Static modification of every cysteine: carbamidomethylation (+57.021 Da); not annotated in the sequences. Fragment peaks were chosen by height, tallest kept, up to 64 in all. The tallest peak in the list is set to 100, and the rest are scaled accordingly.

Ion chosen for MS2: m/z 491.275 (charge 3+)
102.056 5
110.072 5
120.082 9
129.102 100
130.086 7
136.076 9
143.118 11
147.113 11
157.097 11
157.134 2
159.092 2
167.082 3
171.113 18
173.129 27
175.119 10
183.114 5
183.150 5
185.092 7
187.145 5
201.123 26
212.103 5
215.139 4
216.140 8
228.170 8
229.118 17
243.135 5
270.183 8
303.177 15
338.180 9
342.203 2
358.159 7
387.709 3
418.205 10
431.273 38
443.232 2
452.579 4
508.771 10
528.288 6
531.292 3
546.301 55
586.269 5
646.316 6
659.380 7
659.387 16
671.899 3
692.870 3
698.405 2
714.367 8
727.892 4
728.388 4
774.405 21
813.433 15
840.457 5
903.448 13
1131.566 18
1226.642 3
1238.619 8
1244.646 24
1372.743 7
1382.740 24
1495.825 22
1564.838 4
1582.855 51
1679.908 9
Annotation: 147.113 y_1, 431.273 y_4, 216.140 y_4++, 546.301 y_5, 659.387 y_6, 774.405 y_7, 387.709 y_7++, 903.448 y_8, 508.771 y_9++, 1131.566 y_10, 1244.646 y_11, 1372.743 y_12, 228.170 b_2, 698.405 b_6, 813.433 b_7, 129.102 y_1-H2O, 130.086 y_1-NH3, 528.288 y_5-H2O, 1226.642 y_11-H2O, 342.203 internal LDL, 358.159 internal DLE, 102.056 E immonium
Leading candidate: VKLDLEDLDGARK, confident, 99%
Elemental formula: C63H110N18O22
Share of listed intensity explained: 49%
Cleavages seen: 10 of 12
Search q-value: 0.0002
Precursor neutral mass: 1470.803 Da
Residues whose order the peaks leave open: G10-R12

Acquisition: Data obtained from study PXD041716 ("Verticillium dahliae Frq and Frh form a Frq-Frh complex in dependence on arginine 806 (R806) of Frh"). The sample derives from Verticillium dahliae JR2. Sample details: strain: JR2; material: mycelium; medium: simulated xylem medium; time: 2 days; extract: GFP pull-down eluate. Digestion enzyme: trypsin. Data acquired on Q Exactive HF. Multiply charged fragments may be listed at their singly charged m/z, since the data were charge-deconvoluted.